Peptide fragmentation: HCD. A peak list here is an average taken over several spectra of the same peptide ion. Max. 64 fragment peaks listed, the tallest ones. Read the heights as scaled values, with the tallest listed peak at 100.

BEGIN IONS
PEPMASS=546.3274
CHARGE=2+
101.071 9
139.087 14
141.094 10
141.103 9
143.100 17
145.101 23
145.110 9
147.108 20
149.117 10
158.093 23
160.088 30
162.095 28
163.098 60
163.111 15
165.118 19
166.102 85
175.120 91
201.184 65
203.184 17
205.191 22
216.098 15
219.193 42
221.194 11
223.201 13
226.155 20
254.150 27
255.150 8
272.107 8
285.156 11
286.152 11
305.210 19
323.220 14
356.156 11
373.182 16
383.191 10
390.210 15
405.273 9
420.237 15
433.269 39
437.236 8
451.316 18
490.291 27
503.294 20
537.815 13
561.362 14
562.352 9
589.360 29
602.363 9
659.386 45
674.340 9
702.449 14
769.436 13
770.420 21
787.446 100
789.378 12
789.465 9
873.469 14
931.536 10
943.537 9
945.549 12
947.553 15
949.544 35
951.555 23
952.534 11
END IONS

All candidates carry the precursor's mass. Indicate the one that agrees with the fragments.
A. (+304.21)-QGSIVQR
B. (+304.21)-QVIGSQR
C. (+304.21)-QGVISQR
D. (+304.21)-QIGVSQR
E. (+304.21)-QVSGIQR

(C)
Tally of matched b and y ions: 6 for A, 6 for B, 10 for C, 6 for D and 4 for E.

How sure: high, 99%
Matched peaks:
- 101.071: imm. Q
- 158.093: y_1-NH3
- 175.120: y_1
- 286.152: y_2-NH3
- 305.210: intact tag
- 373.182: y_3-NH3
- 390.210: y_3
- 405.273: a_1
- 433.269: b_1
- 490.291: b_2
- 503.294: y_4
- 537.815: precursor-NH3^2
- 561.362: a_3
- 589.360: b_3
- 602.363: y_5
- 659.386: y_6
- 702.449: b_4
- 789.465: b_5